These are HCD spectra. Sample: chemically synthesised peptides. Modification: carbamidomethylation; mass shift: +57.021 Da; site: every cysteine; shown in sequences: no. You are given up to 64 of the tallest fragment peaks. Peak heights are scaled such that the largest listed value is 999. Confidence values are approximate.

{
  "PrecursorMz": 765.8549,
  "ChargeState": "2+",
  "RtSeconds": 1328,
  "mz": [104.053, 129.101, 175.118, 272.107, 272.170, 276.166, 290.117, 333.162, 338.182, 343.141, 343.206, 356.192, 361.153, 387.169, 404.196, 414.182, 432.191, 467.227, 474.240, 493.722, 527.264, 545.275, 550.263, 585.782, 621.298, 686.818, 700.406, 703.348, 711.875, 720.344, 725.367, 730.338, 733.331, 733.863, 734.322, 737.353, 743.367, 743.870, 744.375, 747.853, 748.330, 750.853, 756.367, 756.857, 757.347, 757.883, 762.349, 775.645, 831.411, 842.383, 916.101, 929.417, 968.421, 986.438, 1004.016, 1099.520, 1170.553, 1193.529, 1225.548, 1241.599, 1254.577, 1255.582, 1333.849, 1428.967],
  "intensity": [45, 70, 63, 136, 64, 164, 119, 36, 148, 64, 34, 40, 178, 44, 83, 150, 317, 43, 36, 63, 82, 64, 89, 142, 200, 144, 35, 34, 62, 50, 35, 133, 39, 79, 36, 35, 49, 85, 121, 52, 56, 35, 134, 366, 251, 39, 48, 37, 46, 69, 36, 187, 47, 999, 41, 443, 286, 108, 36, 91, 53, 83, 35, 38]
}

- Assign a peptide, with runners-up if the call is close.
  ASMAAIGSCSKEYR
Match probability: 0.99
Other possibilities: none in contention

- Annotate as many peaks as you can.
  104.053 is M immonium, 175.118 is y(1), 272.107 is b(3)-H2O, 290.117 is b(3), 333.162 is a(4), 338.182 is y(2), 343.141 is b(4)-H2O, 361.153 is b(4), 404.196 is a(5), 414.182 is b(5)-H2O, 432.191 is b(5), 467.227 is y(3), 493.722 is y(8)^2, 527.264 is b(6)-H2O, 545.275 is b(6), 550.263 is y(9)^2, 585.782 is y(10)^2, 621.298 is y(11)^2, 686.818 is y(12)^2, 730.338 is y(13)^2, 756.857 is precursor-H2O^2, 757.347 is precursor-NH3^2, 842.383 is y(6), 929.417 is y(7), 968.421 is y(8)-H2O, 986.438 is y(8), 1099.520 is y(9), 1170.553 is y(10), 1193.529 is b(12), 1241.599 is y(11)

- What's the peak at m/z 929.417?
  The signal at m/z 929.417 corresponds to y(7), namely the last 7 residues (SCSKEYR), charge 1+.

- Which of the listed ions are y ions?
  y1, y2, y3, y6, y7, y8, y9, y10, y11, y12 and y13.